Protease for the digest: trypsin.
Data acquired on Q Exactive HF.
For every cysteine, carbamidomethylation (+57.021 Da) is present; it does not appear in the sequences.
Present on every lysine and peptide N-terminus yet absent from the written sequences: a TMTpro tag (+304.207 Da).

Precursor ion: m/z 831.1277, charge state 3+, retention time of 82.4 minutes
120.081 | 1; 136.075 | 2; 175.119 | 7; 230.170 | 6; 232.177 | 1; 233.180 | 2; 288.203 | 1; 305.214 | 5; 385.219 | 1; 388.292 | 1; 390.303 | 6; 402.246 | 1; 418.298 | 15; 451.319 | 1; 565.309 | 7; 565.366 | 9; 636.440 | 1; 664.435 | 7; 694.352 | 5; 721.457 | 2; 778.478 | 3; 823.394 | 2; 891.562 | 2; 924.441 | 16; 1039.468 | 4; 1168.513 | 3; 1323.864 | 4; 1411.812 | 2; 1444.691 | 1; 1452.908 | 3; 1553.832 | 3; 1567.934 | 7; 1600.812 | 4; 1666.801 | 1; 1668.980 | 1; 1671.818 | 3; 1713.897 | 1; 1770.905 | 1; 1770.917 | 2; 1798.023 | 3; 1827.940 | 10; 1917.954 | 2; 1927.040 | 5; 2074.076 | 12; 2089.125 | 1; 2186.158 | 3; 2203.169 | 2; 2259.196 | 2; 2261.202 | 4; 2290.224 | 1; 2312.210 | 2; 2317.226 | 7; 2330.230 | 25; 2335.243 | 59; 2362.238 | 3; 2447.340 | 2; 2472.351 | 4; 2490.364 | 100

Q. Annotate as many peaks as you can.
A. 924.441 = y7, 418.298 = b1, 2074.076 = y15, 1827.940 = y13, 565.366 = b2, 1567.934 = b9, 565.309 = y4, 175.119 = y1, 664.435 = b3, 390.303 = a1, 305.214 = tag ion, 694.352 = y5, 1323.864 = b7, 1600.812 = y10, 1039.468 = y8, 2186.158 = b14-H2O, 1168.513 = y9, 778.478 = b5, 1798.023 = b11, 1452.908 = b8, 721.457 = b4, 1770.917 = y12, 891.562 = b6, 136.075 = imm(Y), 823.394 = y6, 1668.980 = b10, 402.246 = y3, 385.219 = y3-NH3, 636.440 = a3, 288.203 = y2, 1713.897 = y11, 120.081 = imm(F)

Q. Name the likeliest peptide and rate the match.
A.
* IFVGGIKEDTEEYNLR (confidence 99%)

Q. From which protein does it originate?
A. Heterogeneous nuclear ribonucleoprotein A3 (Hnrnpa3, Q6URK4), residues 128 to 143 (not unique: other genes encoding it, 4).

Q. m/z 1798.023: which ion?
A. At m/z 1798.023: b11, corresponding to the first 11 residues (IFVGGIKEDTE), charge 1+.

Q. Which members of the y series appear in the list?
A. y1, y2, y3, y4, y5, y6, y7, y8, y9, y10, y11, y12, y13 and y15.

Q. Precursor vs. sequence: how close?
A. The expected m/z is 831.1278, making the error -0.1 ppm.